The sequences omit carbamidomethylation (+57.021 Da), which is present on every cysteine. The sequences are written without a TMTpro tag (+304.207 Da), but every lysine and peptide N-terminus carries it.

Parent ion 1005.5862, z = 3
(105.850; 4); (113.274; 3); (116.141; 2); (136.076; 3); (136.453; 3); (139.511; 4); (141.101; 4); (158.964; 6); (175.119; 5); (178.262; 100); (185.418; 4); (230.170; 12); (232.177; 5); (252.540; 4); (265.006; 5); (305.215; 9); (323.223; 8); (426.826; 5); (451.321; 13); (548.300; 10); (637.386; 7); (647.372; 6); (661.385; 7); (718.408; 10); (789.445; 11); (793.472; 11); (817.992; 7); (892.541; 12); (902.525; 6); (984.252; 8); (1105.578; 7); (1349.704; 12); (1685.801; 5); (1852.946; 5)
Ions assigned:
451.321	y(1)+
637.386	y(3)+
793.472	y(5)+
892.541	y(6)+
548.300	b(2)+
647.372	b(3)+
718.408	b(4)+
789.445	b(5)+
902.525	b(6)+
817.992	b(11)++
984.252	prec-CH4SO+++
305.215	intact tag
Suggested sequence: NEVAALTAAGKEVM[+15.9949]IVGVGEK
ID confidence: 99%
Modified residues: oxidation on M14
Precursor mass error: +2.1 ppm
Share of listed intensity explained: 34%
Bonds covered: 10 of 20
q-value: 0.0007
Organism: Mus musculus
Neutral mass: 3013.737 Da
Residues whose order the peaks leave open: N1-E2, T7-K11, E12-I15, G17-V18, G19-E20

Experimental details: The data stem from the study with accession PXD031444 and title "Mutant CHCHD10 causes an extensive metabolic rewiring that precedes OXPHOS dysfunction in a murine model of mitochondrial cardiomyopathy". Organism of origin: Mus musculus. Recorded for this sample: material: heart. Peptides were generated by digestion with trypsin. The instrument in this experiment was Orbitrap Fusion Lumos; ions were fragmented by HCD.